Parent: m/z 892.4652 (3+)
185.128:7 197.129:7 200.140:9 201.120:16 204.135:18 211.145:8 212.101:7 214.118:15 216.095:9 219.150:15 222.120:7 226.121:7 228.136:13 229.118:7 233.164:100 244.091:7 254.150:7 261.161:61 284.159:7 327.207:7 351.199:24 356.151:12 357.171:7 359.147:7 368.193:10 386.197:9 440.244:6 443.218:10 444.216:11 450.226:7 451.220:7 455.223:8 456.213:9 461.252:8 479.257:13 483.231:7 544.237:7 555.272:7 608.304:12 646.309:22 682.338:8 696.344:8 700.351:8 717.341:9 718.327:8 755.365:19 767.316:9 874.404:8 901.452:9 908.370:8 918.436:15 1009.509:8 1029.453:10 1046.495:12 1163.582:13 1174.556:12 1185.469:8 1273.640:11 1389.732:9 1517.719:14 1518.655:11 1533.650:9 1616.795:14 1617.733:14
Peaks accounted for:
y2 +GK: 204.135
y3 +F: 351.199
y4 +Q: 479.257
y5 +E: 608.304
y6 +F: 755.365
y7 +Y: 918.436
y8 +Q: 1046.495
y10 +VK: 1273.640
y12 +ED: 1517.719
y13 +V: 1616.795
b2 +IF: 261.161
y4-H2O: 461.252
y8-NH3: 1029.453
a2: 233.164
internal VGG: 214.118
internal GGL: 228.136
internal VE: 229.118
Likeliest peptide: IFVGGLSANTVVEDVKQYFEQFGK (confidence 90%)
Modifications: none; Mass error: +3.5 ppm; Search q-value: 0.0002

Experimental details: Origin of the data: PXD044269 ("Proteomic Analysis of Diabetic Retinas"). The sample was sourced from Mus musculus. Recorded for this sample: strain: C57BL/6J; material: retina; extract: global proteome (no glycan enrichment). Enzymatic digestion was performed using trypsin. Acquisition: HCD on LTQ Orbitrap Velos.